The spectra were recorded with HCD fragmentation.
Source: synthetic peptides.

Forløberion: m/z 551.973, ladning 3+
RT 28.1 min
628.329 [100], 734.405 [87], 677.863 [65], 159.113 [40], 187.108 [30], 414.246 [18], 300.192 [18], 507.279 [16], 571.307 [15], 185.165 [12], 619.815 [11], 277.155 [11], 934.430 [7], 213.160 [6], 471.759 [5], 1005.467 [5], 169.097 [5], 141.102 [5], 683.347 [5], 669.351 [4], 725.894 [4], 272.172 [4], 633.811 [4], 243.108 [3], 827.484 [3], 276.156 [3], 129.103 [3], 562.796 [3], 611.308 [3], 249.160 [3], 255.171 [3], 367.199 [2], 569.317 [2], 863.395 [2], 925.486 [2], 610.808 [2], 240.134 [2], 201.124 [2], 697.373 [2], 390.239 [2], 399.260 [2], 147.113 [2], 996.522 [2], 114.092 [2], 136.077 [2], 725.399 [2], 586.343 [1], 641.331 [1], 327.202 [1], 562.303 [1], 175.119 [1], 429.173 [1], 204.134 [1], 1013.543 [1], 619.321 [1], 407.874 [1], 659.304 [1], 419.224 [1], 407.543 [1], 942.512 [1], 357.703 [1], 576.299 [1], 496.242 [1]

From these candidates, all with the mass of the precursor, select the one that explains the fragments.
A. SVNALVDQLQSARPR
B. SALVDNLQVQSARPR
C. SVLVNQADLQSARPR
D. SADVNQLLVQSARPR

The answer is C.

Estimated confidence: 99%
Matched peaks: 159.113 a2 | 169.097 b2-H2O | 175.119 y1 | 185.165 internal-VL-CO | 187.108 b2 | 213.160 internal-VL | 243.108 internal-NQ | 272.172 y2 | 300.192 b3 | 327.202 internal-LVN | 357.703 y6(2+) | 399.260 b4 | 414.246 y7(2+) | 429.173 internal-NQAD | 471.759 y8(2+) | 507.279 y9(2+) | 562.303 y10-H2O(2+) | 562.796 y10-NH3(2+) | 569.317 y5-NH3 | 571.307 y10(2+) | 586.343 y5 | 619.321 y11-H2O(2+) | 619.815 y11-NH3(2+) | 628.329 y11(2+) | 669.351 y12-NH3(2+) | 677.863 y12(2+) | 697.373 y6-NH3 | 725.399 y13-H2O(2+) | 725.894 y13-NH3(2+) | 734.405 y13(2+) | 827.484 y7 | 925.486 y8-NH3 | 942.512 y8 | 996.522 y9-NH3 | 1013.543 y9